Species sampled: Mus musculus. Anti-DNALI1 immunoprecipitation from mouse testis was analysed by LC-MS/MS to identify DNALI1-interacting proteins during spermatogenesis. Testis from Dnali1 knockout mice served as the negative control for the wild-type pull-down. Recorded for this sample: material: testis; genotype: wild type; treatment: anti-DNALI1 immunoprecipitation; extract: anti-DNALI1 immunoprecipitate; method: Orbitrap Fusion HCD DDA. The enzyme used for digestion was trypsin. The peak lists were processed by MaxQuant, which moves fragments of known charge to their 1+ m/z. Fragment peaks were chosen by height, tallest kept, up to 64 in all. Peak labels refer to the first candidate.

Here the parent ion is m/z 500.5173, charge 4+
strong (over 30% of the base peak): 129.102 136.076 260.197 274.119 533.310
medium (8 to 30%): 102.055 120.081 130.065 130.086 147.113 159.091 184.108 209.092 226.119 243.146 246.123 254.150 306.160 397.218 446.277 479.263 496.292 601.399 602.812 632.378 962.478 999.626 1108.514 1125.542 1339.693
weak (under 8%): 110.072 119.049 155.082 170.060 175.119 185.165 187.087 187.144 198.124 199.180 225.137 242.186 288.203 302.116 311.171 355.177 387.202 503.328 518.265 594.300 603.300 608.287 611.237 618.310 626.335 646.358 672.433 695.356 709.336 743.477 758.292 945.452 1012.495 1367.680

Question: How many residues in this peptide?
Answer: It contains 17 residues.

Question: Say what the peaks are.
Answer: [(147.113, "y1"), (260.197, "y2"), (446.277, "y3"), (533.310, "y4"), (632.378, "y5"), (1012.495, "y8"), (243.146, "b2"), (397.218, "b4"), (496.292, "b5"), (602.812, "b11^2"), (1367.680, "b12"), (129.102, "y1-18"), (130.086, "y1-17"), (242.186, "y2-18"), (225.137, "b2-18"), (226.119, "b2-17"), (479.263, "b5-17"), (594.300, "b11-17^2"), (1339.693, "a12"), (155.082, "internal PG"), (246.123, "internal SW-28"), (254.150, "internal PGV"), (274.119, "internal SW"), (387.202, "internal SWI"), (518.265, "internal PGVYT"), (646.358, "internal PGVYTK"), (136.076, "imm(Y)"), (159.091, "imm(W)")]

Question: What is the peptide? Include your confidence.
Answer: NKPGVYTKVCNYVSWIK
Match probability: 99%

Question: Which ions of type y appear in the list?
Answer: y1, y2, y3, y4, y5 and y8.

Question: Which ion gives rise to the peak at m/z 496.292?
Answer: m/z 496.292 corresponds to b5, i.e. the first 5 residues (NKPGV), charge 1+.

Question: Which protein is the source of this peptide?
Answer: Serine protease 1 (PRSS1, P00760, Bos taurus), residues 224 to 240.

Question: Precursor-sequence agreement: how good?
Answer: Computed m/z 500.5172, giving +0.2 ppm error.